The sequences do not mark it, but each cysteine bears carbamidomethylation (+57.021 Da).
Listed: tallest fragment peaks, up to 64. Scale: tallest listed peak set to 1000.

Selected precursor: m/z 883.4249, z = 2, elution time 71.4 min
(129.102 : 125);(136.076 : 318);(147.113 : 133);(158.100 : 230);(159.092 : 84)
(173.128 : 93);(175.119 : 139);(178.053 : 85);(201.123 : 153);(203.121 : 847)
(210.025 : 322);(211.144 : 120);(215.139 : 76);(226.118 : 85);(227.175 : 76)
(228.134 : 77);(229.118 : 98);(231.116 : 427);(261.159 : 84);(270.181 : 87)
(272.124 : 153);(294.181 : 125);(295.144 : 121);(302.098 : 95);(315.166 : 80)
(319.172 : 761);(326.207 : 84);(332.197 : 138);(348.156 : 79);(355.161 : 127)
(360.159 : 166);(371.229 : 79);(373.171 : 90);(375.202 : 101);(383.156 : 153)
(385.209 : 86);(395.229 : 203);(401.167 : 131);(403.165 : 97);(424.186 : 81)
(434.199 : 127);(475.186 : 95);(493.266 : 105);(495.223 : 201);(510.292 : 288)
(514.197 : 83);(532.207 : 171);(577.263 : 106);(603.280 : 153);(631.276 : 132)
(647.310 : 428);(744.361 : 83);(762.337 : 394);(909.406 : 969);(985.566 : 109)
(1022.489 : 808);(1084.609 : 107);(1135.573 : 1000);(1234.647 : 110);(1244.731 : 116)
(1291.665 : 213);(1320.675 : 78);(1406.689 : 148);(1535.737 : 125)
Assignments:
m/z 175.119: y1 +R
m/z 319.172: y3 +GS
m/z 434.199: y4 +D
m/z 647.310: y6 +NV
m/z 762.337: y7 +D
m/z 909.406: y8 +F
m/z 1022.489: y9 +L
m/z 1135.573: y10 +L
m/z 1234.647: y11 +V
m/z 1291.665: y12 +G
m/z 1406.689: y13 +D
m/z 1535.737: y14 +E
m/z 231.116: b2 +MV
m/z 360.159: b3 +E
m/z 475.186: b4 +D
m/z 532.207: b5 +G
m/z 631.276: b6 +V
m/z 744.361: b7 +L
m/z 514.197: b5-H2O
m/z 203.121: a2
m/z 603.280: a6
m/z 201.123: int. VE-CO
m/z 227.175: int. LL
m/z 229.118: int. VE
m/z 261.159: int. LF
m/z 270.181: int. GVL
m/z 272.124: int. DGV
m/z 302.098: int. EDG
m/z 385.209: int. DGVL
m/z 401.167: int. VEDG
Candidate: MVEDGVLLFDNVDGSR
Confidence: 0.99
Not ruled out: none in contention
Mods: none; Monoisotopic mass: 1764.8352 Da; Matched intensity: 65%; Protein's organism: Porites lobata; Order taken from the database: M1-V2, N11-V12, G14-S15

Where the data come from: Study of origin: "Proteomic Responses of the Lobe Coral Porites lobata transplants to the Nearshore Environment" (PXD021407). The sample derives from Porites lobata. Recorded for this sample: material: coral fragment; extract: host S9 post-mitochondrial protein fraction, tryptic digest. The peptides come from proteins digested with trypsin. MS/MS on Q Exactive, fragmentation by HCD.